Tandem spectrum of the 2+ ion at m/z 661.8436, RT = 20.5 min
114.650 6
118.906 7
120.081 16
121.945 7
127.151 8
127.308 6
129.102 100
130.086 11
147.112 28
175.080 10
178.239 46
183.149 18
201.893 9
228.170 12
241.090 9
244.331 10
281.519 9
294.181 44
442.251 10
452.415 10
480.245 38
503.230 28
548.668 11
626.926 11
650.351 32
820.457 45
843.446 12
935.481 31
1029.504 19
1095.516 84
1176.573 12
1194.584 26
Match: KVC(+57.02)N(+0.98)GIGIGEFK, probability 99%
Modified residues: carbamidomethylation on C3 and deamidation on N4 | Theoretical neutral mass: 1321.6700 Da | Error: +2.0 ppm | Explained intensity: 74% | Bonds covered: 8 of 11 | Species: Homo sapiens | Observed mass: 1321.673 Da | Residues whose order the peaks leave open: G5-I6, G7-I8, G9-E10
Interpreted peaks: y(1)+ +K at 147.11; y(2)+ +F at 294.18; y(4)+ +GE at 480.25; y(6)+ +GI at 650.35; y(8)+ +GI at 820.46; y(9)+ +N(+0.98) at 935.48; y(10)+ +C(+57.02) at 1095.52; y(11)+ +V at 1194.58; b(2)+ +KV at 228.17; b(4)+ +C(+57.02)N(+0.98) at 503.23; b(8)+ at 843.45; b(10)+ +GE at 1029.50; b(11)+ +F at 1176.57; y(1)-H2O+ at 129.10; y(1)-NH3+ at 130.09; imm. F at 120.08

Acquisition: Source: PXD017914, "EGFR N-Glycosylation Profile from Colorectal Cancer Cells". Material from Homo sapiens was analysed. Conditions of this sample: material: EGFR immunoprecipitate from colorectal cancer cells (in-gel digest); extract: EGFR immunoprecipitation, ~170 kDa gel band. Digestion was done with trypsin. Spectra from Orbitrap Fusion, fragmentation method HCD.